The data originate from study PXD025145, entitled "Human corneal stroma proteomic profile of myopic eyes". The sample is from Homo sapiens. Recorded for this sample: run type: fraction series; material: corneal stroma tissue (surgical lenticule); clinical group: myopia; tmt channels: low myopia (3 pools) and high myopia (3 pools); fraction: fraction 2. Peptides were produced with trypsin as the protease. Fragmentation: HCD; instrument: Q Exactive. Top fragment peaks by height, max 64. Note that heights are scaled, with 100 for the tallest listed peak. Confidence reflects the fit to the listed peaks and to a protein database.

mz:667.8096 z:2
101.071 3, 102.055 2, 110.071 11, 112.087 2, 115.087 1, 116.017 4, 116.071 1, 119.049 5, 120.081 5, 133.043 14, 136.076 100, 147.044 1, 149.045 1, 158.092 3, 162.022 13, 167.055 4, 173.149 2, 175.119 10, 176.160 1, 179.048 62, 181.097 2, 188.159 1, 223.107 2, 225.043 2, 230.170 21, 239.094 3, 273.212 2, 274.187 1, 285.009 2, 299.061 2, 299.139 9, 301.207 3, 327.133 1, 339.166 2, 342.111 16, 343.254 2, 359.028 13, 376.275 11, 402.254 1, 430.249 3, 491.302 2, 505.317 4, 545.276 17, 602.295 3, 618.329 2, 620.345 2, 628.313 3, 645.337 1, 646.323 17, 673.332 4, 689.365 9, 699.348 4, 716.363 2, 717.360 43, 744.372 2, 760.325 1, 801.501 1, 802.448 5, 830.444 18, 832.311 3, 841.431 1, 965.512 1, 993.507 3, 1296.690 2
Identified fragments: 102.06 (E immonium) | 133.04 (C(cam) immonium) | 136.08 (Y immonium) | 179.05 (y1+) | 230.17 (cleaved tag) | 273.21 (a1+) | 299.14 (int. YY-CO) | 301.21 (b1+) | 327.13 (int. YY) | 342.11 (y2+) | 402.25 (a2+) | 430.25 (b2+) | 545.28 (b3+) | 618.33 (a4+) | 628.31 (b4-H2O+) | 646.32 (b4+) | 689.37 (a5+) | 699.35 (b5-H2O+) | 717.36 (b5+) | 802.45 (a6+) | 830.44 (b6+) | 965.51 (a7+) | 993.51 (b7+)
Likeliest peptide: [+229.1629]-AEDTAIYYC[+57.0215]
Confidence: 50%
Competing matches: [+229.1629]-AEDTALYYC[+57.0215], probability 50%
Precursor neutral mass: 1333.605 Da